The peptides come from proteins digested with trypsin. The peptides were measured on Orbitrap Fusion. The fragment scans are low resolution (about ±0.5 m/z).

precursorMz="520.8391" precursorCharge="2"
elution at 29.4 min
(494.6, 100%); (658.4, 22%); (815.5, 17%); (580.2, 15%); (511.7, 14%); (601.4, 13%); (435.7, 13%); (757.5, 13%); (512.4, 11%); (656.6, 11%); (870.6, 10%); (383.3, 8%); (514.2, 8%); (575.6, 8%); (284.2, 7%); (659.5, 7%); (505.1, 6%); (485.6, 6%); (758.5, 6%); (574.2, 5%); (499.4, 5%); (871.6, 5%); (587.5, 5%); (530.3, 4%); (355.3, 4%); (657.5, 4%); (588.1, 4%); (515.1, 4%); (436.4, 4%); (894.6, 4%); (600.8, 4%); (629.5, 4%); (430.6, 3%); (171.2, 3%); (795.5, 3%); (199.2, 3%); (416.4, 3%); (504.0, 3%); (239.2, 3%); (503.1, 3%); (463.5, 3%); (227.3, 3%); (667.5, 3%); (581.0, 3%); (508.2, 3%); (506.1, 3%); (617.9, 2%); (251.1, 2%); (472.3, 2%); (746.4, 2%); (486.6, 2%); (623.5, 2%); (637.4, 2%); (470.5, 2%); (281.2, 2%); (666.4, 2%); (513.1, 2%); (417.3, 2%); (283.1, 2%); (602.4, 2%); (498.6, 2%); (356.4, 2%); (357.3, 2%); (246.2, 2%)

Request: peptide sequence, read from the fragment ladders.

The precursor's neutral mass is 1039.664 Da, given m/z 520.8391 and charge 2+.

The y series goes from the C-terminus, and its starting value is water plus a proton (19.018):
y2 246.2: +227.2 = maybe A + R, or K/Q + V, or L/I + N; order not shown
y4 472.3: +226.1 = maybe E + P, or L/I + L/I; order not shown
y5 601.4: +129.1 = E
y6 658.4: +57.0 = G
y7 757.5: +99.1 = V
y8 870.6: +113.1 = L/I
Going from the last y ion to the whole peptide (MH+): 170.1 = maybe A + V, or G + L/I; order not shown

b ions in order from the N-terminus, measured from a proton (1.007):
b2 171.2: +170.2 = maybe A + V, or G + L/I; order not shown
b3 284.2: +113.0 = L/I
b4 383.3: +99.1 = V
b? 795.5: +412.2 = an unassigned stretch
b? 894.6: +99.1 = V
Last b ion to whole peptide (MH+, less water): 128.1 = K/Q

Putting the steps together: [170.2]LVGE[226.1]V(K/Q). This is not a full sequence. Leu and Ile weigh the same, so both are written L.

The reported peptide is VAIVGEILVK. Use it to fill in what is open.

VA accounts for the 170.2 gap (calc. 170.106).
IL accounts for the 226.1 gap (calc. 226.168).
Peptide mass: 1039.664 Da (calculated).

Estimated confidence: confident, 99%
Assignments: 171.2 (b2), 246.2 (y2), 284.2 (b3), 355.3 (a4), 383.3 (b4), 435.7 (y8²⁺), 472.3 (y4), 511.7 (prec-H2O²⁺), 601.4 (y5), 602.4 (y5 iso1), 658.4 (y6), 659.5 (y6 iso1), 757.5 (y7), 758.5 (y7 iso1), 795.5 (b8), 870.6 (y8), 871.6 (y8 iso1), 894.6 (b9)